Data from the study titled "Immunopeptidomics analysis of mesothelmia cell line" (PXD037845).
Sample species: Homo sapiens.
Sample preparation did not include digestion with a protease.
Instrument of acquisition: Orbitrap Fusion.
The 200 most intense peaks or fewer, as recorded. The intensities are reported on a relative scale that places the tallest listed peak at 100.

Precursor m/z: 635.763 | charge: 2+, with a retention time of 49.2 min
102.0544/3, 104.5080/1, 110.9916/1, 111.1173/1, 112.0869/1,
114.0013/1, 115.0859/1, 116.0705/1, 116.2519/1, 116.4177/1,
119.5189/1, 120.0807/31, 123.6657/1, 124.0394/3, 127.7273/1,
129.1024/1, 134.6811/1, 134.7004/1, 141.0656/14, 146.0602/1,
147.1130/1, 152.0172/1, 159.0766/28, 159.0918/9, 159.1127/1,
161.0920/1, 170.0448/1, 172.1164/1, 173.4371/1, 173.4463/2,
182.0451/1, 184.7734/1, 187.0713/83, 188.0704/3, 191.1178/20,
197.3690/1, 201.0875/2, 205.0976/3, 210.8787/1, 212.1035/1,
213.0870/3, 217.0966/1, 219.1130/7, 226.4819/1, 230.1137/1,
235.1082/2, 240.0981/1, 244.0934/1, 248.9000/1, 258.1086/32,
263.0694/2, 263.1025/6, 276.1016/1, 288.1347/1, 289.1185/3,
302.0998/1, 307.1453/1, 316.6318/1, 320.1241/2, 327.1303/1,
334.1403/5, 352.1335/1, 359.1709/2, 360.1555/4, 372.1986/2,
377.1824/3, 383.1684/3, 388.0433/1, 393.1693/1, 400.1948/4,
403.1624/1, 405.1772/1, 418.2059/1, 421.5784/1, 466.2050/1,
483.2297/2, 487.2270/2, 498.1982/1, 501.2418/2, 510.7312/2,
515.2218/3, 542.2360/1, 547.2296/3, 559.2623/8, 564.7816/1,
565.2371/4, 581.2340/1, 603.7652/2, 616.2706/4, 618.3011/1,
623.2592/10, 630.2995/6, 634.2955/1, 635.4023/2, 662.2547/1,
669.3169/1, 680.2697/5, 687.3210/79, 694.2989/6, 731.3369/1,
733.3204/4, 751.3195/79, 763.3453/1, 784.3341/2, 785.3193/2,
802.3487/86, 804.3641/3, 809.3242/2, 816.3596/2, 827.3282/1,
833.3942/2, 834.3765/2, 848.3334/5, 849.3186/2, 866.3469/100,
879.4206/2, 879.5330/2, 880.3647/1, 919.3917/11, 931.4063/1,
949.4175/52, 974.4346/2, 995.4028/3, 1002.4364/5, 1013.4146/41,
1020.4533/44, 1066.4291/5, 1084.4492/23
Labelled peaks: 205.0976 = y1 +W; 352.1335 = y2 +M(+15.99); 623.2592 = y4 +RD; 694.2989 = y5 +A; 751.3195 = y6 +G; 866.3469 = y7 +D; 1013.4146 = y8 +F; 1084.4492 = y9 +A; 187.0713 = b2 +GE; 258.1086 = b3 +A; 405.1772 = b4 +F; 804.3641 = b8; 919.3917 = b9 +D; 1066.4291 = b10 +M(+15.99); 288.1347 = y2-64; 403.1624 = y3-64; 559.2623 = y4-64; 630.2995 = y5-64; 687.3210 = y6-64; 802.3487 = y7-64; 848.3334 = y7-18; 849.3186 = y7-17; 949.4175 = y8-64; 995.4028 = y8-18; 1020.4533 = y9-64; 240.0981 = b3-18; 159.0766 = a2; 230.1137 = a3; 377.1824 = a4; 603.7652 = p-64^2+; 191.1178 = internal-AF-28; 201.0875 = internal-EA; 219.1130 = internal-AF; 235.1082 = internal-FD-28; 244.0934 = internal-DGA; 263.0694 = internal-DM(+15.99); 263.1025 = internal-FD; 320.1241 = internal-FDG; 334.1403 = internal-AFD; 400.1948 = internal-DGAR; 102.0544 = imm(E); 112.0869 = imm(R-17); 120.0807 = imm(F); 159.0918 = imm(W)
Suggested sequence: GEAFDGARDM(+15.99)W
Reliability: 99%
Other possibilities: none in contention
Formula: C54H75N15O19S; Measured neutral mass: 1269.511 Da; Order not fixed by the main ion series: G1-E2